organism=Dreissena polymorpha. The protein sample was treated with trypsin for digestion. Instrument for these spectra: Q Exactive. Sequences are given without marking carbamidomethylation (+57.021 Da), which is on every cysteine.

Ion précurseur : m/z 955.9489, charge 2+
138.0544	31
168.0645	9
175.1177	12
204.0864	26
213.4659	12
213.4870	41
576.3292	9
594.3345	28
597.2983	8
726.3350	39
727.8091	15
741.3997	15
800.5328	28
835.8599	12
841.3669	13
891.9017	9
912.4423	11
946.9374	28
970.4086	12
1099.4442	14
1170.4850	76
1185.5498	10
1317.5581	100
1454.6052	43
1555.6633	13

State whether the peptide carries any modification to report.
No modification to report.

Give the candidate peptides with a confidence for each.
KLNTHFAEEDEYASTR
Match confidence: firm

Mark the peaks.
175.1177 y1, 576.3292 b5-H2O, 594.3345 b5, 597.2983 y5, 726.3350 y6, 727.8091 y12(2+), 741.3997 b6, 841.3669 y7, 891.9017 y15(2+), 946.9374 p-H2O(2+), 970.4086 y8, 1099.4442 y9, 1170.4850 y10, 1185.5498 b10, 1317.5581 y11, 1454.6052 y12, 1555.6633 y13

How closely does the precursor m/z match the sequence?
That is an error of +1.4 ppm, since the calculated m/z is 955.9476.

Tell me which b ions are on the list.
b5, b6 and b10.

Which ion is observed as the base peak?
mz=1317.5581; ion=y11; description=the last 11 residues (FAEEDEYASTR), charge 1+